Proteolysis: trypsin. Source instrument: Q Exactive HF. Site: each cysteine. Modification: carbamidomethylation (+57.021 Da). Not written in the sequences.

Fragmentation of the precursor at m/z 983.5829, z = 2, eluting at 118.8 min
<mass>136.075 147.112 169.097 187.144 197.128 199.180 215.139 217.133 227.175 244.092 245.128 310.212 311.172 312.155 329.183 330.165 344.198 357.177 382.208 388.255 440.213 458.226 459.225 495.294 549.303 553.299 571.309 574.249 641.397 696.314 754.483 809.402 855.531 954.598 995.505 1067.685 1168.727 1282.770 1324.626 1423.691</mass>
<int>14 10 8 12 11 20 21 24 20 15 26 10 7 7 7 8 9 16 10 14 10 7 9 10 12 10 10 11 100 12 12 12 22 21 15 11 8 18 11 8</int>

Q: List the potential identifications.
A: LTLDQINTLVTLPGVGALK
Posterior probability: 0.99

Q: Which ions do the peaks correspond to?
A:
mz,ion
147.112,y1
388.255,y4
641.397,y7
754.483,y8
855.531,y9
954.598,y10
1067.685,y11
1168.727,y12
1282.770,y13
215.139,b2
571.309,b5
197.128,b2-H2O
310.212,b3-H2O
553.299,b5-H2O
187.144,a2
244.092,int(DQ)
311.172,int(PGVG)
312.155,int(TLD-H2O)
329.183,int(INT)
330.165,int(TLD)
357.177,int(LDQ)
382.208,int(PGVGA)
458.226,int(TLDQ)
495.294,int(PGVGAL)

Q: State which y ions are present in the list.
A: y1, y4, y7, y8, y9, y10, y11, y12 and y13.

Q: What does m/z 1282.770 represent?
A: Ion y13 is the peak at m/z 1282.770: the last 13 residues (NTLVTLPGVGALK), charge 1+.